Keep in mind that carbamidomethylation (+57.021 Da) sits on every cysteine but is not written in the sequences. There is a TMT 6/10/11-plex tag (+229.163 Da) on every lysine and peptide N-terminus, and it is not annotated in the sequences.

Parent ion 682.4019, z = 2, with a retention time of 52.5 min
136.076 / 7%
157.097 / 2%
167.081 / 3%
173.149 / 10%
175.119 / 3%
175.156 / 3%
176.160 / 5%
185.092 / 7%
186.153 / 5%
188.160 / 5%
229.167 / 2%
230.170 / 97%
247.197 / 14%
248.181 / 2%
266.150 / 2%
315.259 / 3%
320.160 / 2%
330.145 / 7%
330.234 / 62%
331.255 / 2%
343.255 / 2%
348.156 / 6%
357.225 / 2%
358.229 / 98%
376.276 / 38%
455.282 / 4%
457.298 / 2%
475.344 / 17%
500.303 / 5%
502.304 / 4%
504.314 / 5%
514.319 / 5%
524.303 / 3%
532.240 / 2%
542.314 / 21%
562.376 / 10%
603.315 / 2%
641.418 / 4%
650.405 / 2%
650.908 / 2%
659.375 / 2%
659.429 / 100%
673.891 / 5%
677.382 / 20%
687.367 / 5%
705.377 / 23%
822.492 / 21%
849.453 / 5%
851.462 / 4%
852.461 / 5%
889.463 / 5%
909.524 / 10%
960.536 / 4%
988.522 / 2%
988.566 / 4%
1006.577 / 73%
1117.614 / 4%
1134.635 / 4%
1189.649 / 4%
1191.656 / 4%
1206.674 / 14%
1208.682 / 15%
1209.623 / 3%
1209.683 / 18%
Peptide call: QPSYPSVK (99%)
Modifications: only the fixed ones | Monoisotopic mass: 1362.7913 Da | Source protein: MKI67 FHA domain-interacting nucleolar phosphoprotein (NIFK, Q9BYG3) | Residues: 140-147
Ion assignments: 136.08 imm(Y), 157.10 int(PS-CO), 167.08 int(PS-H2O), 185.09 int(PS), 230.17 tag ion, 330.15 int(PSY-H2O), 330.23 a1, 348.16 int(PSY), 358.23 b1, 376.28 y1, 455.28 b2, 475.34 y2, 514.32 a3, 524.30 b3-H2O, 532.24 int(PSYPS), 542.31 b3, 562.38 y3, 641.42 y4-H2O, 659.43 y4, 673.89 parent-NH3(2+), 677.38 a4, 687.37 b4-H2O, 705.38 b4, 822.49 y5, 889.46 b6, 909.52 y6, 960.54 a7, 988.52 b7, 988.57 y7-H2O, 1006.58 y7

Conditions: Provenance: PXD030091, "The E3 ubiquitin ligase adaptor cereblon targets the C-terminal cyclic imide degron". Species in the dataset: Homo sapiens and Bos taurus. Proteins were proteolysed with trypsin. The fragmentation method was HCD, and the measurements were made on Orbitrap Fusion Lumos.